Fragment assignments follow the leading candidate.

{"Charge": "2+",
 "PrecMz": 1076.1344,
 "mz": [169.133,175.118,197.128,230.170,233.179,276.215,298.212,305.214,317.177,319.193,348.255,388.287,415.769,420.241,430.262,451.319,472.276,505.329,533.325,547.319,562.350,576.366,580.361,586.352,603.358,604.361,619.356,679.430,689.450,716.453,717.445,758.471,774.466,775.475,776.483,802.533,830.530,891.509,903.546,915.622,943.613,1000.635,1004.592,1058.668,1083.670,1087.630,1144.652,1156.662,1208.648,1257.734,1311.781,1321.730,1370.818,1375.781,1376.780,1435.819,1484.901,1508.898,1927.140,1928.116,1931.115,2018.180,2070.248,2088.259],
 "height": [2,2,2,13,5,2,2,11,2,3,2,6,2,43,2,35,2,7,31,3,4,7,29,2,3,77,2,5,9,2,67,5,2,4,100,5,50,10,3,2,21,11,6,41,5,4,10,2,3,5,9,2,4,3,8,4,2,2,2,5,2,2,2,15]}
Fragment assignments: {"y1 +K[+304.2071]": 451.32, "y2 +E": 580.36, "y3 +V": 679.43, "y4 +P": 776.48, "y5 +D": 891.51, "y6 +L": 1004.59, "y8 +GM[+15.9949]": 1208.65, "y9 +L": 1321.73, "b1 +[+304.2071]-D": 420.24, "b2 +L": 533.33, "b3 +A": 604.36, "b4 +I": 717.45, "b5 +L": 830.53, "b6 +L": 943.61, "b7 +G": 1000.64, "b10 +M[+15.9949]LD": 1375.78, "y2-H2O": 562.35, "y4-H2O": 758.47, "y7-CH4SO": 1087.63, "y8-CH4SO": 1144.65, "y9-CH4SO": 1257.73, "y10-CH4SO": 1370.82, "b3-H2O": 586.35, "b8-CH4SO": 1083.67, "b10-CH4SO": 1311.78, "a2": 505.33, "a3": 576.37, "a4": 689.45, "a5": 802.53, "a6": 915.62, "internal PV-CO": 169.13, "internal PV": 197.13, "internal LAI": 298.21, "whole tag": 305.21}
Leading candidate: [+304.2071]-DLAILLGM[+15.9949]LDPVEK[+304.2071]
Conf.: 99%
Lower-ranked matches: n/a
Mods: a TMTpro tag on the N-terminus, oxidation on M8 and a TMTpro tag on K14 | Elemental formula: C85[13C]14H169N17[15N]4O28S | Intensity explained: 80% | Organism: Mus musculus | Neutral mass: 2150.254 Da

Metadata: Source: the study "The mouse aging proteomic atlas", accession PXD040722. Sample species: Mus musculus. The protein sample was treated with trypsin for digestion. Acquisition instrument: Orbitrap Fusion Lumos.